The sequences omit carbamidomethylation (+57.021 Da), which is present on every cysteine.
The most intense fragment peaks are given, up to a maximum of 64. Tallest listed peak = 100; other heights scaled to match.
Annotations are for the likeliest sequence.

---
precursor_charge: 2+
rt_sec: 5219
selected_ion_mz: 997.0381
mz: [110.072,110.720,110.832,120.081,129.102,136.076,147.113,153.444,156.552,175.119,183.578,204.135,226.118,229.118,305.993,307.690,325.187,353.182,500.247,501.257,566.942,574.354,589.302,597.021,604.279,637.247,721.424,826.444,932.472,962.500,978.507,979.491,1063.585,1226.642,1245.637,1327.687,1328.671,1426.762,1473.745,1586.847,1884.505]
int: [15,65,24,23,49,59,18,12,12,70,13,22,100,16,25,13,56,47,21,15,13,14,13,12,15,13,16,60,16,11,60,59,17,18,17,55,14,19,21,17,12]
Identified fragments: 826.444 (y14^2); 136.076 (Y immonium); 325.187 (int PQV); 1327.687 (y11); 129.102 (y1-H2O); 120.081 (F immonium); 204.135 (y2); 1426.762 (y12); 1226.642 (y10); 147.113 (y1); 1063.585 (y9); 721.424 (y6); 229.118 (b2); 574.354 (y5); 589.302 (int PQVTY)
Likeliest peptide: LDIPQVTYVQDFKIEGK (confidence 99%)
Modifications: none
Chemical formula: C92H145N21O28
Error: +2.4 ppm
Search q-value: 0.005
Source protein: Electron transfer flavoprotein small subunit (etfB1, Q188I4)
Protein positions: 137-153
Observed mass: 1992.062 Da

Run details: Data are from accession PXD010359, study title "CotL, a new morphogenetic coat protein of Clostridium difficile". Organism of origin: Clostridioides difficile 630. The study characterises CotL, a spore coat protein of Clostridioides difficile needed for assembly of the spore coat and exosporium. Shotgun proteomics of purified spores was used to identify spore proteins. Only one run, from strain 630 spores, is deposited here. Spore protein pellets in 8 M urea/100 mM NH4HCO3, sonicated, reduced (TCEP), alkylated (iodoacetamide), digested with Lys-C then trypsin, C18 desalted; nLC-1000 coupled to Q Exactive HF, DDA. Sample details: strain: 630; material: spores; extract: total spore proteins, urea 8 M. Digestion of the proteins employed trypsin. Setup: Q Exactive HF, HCD.